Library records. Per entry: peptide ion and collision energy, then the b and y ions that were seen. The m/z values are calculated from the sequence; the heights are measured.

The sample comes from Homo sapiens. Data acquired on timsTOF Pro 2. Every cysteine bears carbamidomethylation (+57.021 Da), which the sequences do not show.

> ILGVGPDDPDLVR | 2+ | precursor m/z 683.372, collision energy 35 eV
mz[227.175]=40.87 <b2>
mz[284.197]=28.69 <b3>
mz[383.265]=10.44 <b4>
mz[387.271]=33.03 <y3>
mz[440.287]=4.35 <b5>
mz[502.298]=10.44 <y4>
mz[599.351]=100.00 <y5>
mz[714.378]=43.92 <y6>
mz[829.405]=12.18 <y7>
mz[926.458]=28.27 <y8>
mz[983.479]=50.88 <y9>
mz[1082.548]=4.78 <y10>
mz[1139.569]=9.56 <y11>
mz[1252.653]=4.35 <y12>

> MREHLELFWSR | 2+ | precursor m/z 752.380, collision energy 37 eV
mz[262.151]=65.48 <y2>
mz[288.149]=52.39 <b2>
mz[417.191]=53.56 <b3>
mz[448.230]=66.65 <y3>
mz[667.334]=13.10 <b5>
mz[708.383]=100.00 <y5>
mz[796.377]=13.10 <b6>
mz[909.461]=88.09 <b7>
mz[950.509]=63.09 <y7>
mz[1056.530]=35.72 <b8>
mz[1087.568]=11.90 <y8>
mz[1216.611]=13.10 <y9>

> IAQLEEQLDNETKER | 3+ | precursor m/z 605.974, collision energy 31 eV
mz[267.156]=25.56 <y4 2+>
mz[304.162]=11.66 <y2>
mz[313.187]=44.43 <b3>
mz[388.698]=43.90 <y6 2+>
mz[432.257]=31.67 <y3>
mz[446.212]=32.23 <y7 2+>
mz[502.754]=12.22 <y8 2+>
mz[533.304]=30.00 <y4>
mz[566.783]=28.88 <y9 2+>
mz[631.305]=34.45 <y10 2+>
mz[662.347]=35.01 <y5>
mz[684.356]=12.22 <b6>
mz[695.826]=19.45 <y11 2+>
mz[752.368]=100.00 <y12 2+>
mz[776.390]=17.77 <y6>
mz[816.397]=33.33 <y13 2+>
mz[851.916]=7.22 <y14 2+>
mz[891.417]=64.99 <y7>
mz[1004.501]=34.45 <y8>
mz[1132.559]=20.56 <y9>
mz[1261.602]=7.22 <y10>
mz[1390.645]=12.22 <y11>
mz[1503.729]=23.89 <y12>

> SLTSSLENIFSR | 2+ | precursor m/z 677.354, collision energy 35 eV
mz[389.203]=100.00 <b4>
mz[409.219]=40.58 <y3>
mz[522.303]=34.79 <y4>
mz[636.346]=72.46 <y5>
mz[765.389]=82.62 <y6>
mz[878.473]=14.49 <y7>
mz[965.505]=15.94 <y8>
mz[1052.537]=44.92 <y9>
mz[1153.585]=60.89 <y10>